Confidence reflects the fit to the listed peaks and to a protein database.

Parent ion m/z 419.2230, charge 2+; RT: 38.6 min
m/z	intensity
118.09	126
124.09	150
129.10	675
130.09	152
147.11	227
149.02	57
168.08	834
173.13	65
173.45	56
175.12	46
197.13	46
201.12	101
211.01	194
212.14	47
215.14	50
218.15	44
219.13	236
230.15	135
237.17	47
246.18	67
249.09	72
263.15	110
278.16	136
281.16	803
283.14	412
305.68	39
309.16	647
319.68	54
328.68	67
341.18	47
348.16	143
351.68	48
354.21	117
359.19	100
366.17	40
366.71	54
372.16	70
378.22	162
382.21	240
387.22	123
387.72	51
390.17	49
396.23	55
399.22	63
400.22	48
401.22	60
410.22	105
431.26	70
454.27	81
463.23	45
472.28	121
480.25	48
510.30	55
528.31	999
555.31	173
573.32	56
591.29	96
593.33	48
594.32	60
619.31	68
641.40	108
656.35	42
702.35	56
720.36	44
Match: TKEIM(+15.99)TV
Reliability: very high, 99%
Elemental formula: C35H64N8O13S; Monoisotopic mass: 836.4314 Da; Mass error: +0.1 ppm; Explained intensity: 18%; Backbone bonds with an ion: 5 of 6; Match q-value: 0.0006; Precursor neutral mass: 836.431 Da; Order not shown by the fragments: T1-K2
Fragment annotation:
- 118.09: y1 +V
- 219.13: y2 +T
- 366.17: y3 +M(+15.99)
- 230.15: b2 +TK
- 359.19: b3 +E
- 472.28: b4 +I
- 619.31: b5 +M(+15.99)
- 720.36: b6 +T
- 201.12: y2-H2O
- 348.16: y3-H2O
- 212.14: b2-H2O
- 341.18: b3-H2O
- 454.27: b4-H2O
- 555.31: b5-CH4SO
- 702.35: b6-H2O
- 351.68: b6-H2O²⁺
- 410.22: p-H2O²⁺

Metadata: Sample details: material: cell lysate; treatment: vehicle (DMSO); time: 4 h. The digest was prepared with trypsin. The peptides were measured on Orbitrap Fusion.